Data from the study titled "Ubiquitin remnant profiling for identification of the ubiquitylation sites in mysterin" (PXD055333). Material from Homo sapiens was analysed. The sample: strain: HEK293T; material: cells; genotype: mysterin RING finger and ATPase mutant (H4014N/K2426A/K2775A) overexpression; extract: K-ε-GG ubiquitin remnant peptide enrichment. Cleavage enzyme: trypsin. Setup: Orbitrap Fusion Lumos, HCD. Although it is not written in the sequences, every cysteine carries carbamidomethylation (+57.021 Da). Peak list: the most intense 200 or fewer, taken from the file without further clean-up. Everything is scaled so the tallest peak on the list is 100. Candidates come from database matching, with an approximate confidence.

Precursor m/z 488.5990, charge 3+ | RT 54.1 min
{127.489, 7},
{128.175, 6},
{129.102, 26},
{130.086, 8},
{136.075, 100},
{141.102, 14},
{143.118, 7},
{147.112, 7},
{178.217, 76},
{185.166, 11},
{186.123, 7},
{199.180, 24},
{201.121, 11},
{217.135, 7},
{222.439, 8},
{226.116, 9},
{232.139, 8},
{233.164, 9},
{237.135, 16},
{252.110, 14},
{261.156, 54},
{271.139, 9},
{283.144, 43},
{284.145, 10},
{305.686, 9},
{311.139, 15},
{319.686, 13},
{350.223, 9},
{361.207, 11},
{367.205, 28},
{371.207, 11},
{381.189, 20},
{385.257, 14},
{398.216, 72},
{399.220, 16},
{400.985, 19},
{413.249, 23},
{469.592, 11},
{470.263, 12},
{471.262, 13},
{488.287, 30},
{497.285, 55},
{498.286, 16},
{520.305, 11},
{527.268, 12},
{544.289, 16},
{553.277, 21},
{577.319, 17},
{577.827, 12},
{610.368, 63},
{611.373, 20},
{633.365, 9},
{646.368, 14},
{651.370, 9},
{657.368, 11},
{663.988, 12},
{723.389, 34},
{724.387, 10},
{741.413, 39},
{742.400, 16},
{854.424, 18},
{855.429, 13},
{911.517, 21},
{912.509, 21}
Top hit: YFK(gg)GLMLVHNK (prob. 0.99)
Modifications: a diglycine remnant of ubiquitin on K3 | Molecular formula: C68H106N18O16S | Calculated mass: 1462.7755 Da | Precursor error: -0.2 ppm | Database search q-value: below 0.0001 | Taxon: Homo sapiens | Neutral mass: 1462.775 Da | Stretches of unproven order: Y1-F2, G4-L5
Ion assignments: {"147.112": "y1+ +K", "261.156": "y2+ +N", "398.216": "y3+ +H", "497.285": "y4+ +V", "610.368": "y5+ +L", "305.686": "y5++", "741.413": "y6+ +M", "371.207": "y6++", "911.517": "y8+ +GL", "311.139": "b2+ +YF", "553.277": "b3+ +K(gg)", "723.389": "b5+ +GL", "854.424": "b6+ +M", "129.102": "y1-H2O+", "130.086": "y1-NH3+", "381.189": "y3-NH3+", "283.144": "a2+", "237.135": "int(VH)", "252.110": "int(HN)", "413.249": "int(K(gg)GL)", "544.289": "int(K(gg)GLM)", "136.075": "imm. Y", "284.145": "a2+ iso1", "399.220": "y3+ iso1", "498.286": "y4+ iso1", "611.373": "y5+ iso1", "724.387": "b5+ iso1", "855.429": "b6+ iso1"}